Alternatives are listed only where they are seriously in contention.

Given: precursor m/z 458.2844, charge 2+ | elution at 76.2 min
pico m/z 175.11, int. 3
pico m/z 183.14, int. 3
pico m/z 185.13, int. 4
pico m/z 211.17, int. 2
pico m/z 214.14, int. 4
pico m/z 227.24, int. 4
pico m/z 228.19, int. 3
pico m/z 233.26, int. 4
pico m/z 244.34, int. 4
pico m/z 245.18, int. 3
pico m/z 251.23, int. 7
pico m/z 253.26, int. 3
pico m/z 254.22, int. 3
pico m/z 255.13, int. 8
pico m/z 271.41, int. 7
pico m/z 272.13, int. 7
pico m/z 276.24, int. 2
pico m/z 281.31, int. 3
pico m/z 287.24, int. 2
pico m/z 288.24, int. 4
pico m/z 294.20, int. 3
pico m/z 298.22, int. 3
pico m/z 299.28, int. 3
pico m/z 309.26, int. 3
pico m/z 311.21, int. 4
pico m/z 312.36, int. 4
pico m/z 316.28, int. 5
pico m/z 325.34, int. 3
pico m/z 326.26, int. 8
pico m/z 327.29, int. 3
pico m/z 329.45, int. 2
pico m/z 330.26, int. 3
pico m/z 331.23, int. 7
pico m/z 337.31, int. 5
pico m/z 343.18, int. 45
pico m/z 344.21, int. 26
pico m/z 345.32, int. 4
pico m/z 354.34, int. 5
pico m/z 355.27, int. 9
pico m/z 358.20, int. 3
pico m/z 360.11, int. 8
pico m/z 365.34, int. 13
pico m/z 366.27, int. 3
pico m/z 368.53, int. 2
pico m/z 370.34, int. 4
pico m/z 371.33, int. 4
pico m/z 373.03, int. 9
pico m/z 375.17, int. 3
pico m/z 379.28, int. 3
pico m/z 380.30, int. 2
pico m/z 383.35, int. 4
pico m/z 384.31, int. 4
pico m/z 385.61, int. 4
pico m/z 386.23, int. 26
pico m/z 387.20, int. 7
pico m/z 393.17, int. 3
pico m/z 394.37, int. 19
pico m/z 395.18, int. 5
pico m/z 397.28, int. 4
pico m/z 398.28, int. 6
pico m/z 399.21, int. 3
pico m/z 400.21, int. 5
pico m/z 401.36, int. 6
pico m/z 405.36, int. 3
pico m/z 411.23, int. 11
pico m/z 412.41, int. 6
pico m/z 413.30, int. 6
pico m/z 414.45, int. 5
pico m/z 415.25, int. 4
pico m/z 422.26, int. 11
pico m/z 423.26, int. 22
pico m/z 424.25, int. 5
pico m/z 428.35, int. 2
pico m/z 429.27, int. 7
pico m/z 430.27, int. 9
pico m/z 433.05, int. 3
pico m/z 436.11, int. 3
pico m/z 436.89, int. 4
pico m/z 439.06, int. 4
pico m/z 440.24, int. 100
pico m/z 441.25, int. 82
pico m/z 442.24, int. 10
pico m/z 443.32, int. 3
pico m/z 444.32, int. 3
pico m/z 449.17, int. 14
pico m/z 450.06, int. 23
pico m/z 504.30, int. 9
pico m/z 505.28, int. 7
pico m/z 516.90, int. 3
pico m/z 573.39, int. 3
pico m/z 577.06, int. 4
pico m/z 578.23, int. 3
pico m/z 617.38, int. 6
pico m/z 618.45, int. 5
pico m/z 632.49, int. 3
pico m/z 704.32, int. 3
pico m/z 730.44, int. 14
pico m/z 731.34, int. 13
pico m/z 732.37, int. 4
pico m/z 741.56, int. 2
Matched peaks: {"y1": 175.11, "y4": 430.27, "b2": 185.13, "b3": 298.22, "prec-H2O++": 449.17}
Best match: LALSTAIAR
Estimated confidence: 40%
Precursor neutral mass: 914.554 Da

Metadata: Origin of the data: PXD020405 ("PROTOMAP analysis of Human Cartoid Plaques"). In terms of species, the sample is from Homo sapiens. Sample conditions: material: carotid atherosclerotic plaque tissue; clinical group: carotid atherosclerosis; method: SDS-PAGE in-gel tryptic digest, label-free LC-MS/MS; fraction: gel band 8. Digestion protease: trypsin. Precursors were fragmented using CID. Fragment tolerance: 0.5 m/z.